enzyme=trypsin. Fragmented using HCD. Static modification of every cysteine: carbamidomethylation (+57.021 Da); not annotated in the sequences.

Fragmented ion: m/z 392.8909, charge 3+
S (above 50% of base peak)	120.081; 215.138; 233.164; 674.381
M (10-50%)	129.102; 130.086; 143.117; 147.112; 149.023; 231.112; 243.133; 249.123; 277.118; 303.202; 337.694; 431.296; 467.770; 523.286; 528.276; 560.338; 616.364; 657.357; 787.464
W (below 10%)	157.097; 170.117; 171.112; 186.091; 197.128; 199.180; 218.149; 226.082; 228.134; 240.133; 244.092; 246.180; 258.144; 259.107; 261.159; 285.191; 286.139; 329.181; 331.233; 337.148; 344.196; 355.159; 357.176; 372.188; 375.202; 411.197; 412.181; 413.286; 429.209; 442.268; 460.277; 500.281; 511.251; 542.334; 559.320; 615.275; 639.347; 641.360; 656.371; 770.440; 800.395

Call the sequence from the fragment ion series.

The 3+ precursor ion, m/z 392.8909, has neutral mass 1175.651 Da.

For the y series, read from the C-terminus and start from water plus a proton (19.018):
y1 147.112: +128.094 = K
y2 246.180: +99.068 = V
y3 303.202: +57.022 = G
y4 431.296: +128.094 = K
y5 560.338: +129.042 = E
y6 674.381: +114.043 = N
y7 787.464: +113.083 = L/I
From: last y ion; to: whole peptide (MH+); difference: 389.19 = a gap of unknown composition

Together the steps give <gap 389.19>LNEKGVK, with each open stretch written as its mass. Read L as L or I.

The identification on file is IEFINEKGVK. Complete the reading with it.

389.19 Da is IEF, whose residues add up to 389.195.
Peptide mass: 1175.655 Da (calculated).

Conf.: 0.99
Peak annotations:
120.081,immonium F
129.102,y1-H2O
130.086,y1-NH3
147.112,y1
157.097,int. GV
215.138,a2
226.082,int. NE-H2O
228.134,int. IN
233.164,int. FI-CO
240.133,int. EK-H2O
243.133,b2
244.092,int. NE
246.180,y2
249.123,int. EF-CO
258.144,int. EK
259.107,int. EF-H2O
261.159,int. FI
277.118,int. EF
285.191,y3-H2O
303.202,y3
329.181,y6-NH3^2+
337.694,y6^2+
357.176,int. INE
372.188,b3-H2O
375.202,int. FIN
413.286,y4-H2O
429.209,int. NEKG
431.296,y4
467.770,y8^2+
523.286,y9-H2O^2+
560.338,y5
656.371,y6-H2O
657.357,y6-NH3
674.381,y6
770.440,y7-NH3
787.464,y7